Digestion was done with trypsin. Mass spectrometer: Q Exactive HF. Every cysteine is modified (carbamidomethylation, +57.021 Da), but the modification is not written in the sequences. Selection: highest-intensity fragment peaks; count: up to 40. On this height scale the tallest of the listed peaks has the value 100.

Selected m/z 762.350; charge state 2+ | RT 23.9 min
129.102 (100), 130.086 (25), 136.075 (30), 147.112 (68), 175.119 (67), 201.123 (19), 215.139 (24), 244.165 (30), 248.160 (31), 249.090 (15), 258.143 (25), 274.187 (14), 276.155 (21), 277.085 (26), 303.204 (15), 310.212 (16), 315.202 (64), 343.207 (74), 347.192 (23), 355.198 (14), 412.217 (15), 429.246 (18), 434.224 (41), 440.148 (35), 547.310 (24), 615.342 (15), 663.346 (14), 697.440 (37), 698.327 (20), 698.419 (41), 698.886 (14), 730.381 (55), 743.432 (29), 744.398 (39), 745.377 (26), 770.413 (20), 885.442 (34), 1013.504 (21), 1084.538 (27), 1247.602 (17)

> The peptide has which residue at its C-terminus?
Arginine (R)

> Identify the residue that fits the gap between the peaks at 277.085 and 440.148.
gap=163.063; residue=tyrosine (Y); residue mass=163.063

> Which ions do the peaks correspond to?
ion	m/z
immonium Y	136.08
y1	175.12
a2	249.09
b2	277.09
y3	343.21
y8-H2O^2+	434.22
b3	440.15
y7	770.41
y8	885.44
y9	1013.50
y10	1084.54
y11	1247.60

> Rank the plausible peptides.
M(ox)EYAQN(deam)EQAVPAR (prob. 95%)

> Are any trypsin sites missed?
None present.

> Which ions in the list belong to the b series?
b2 and b3.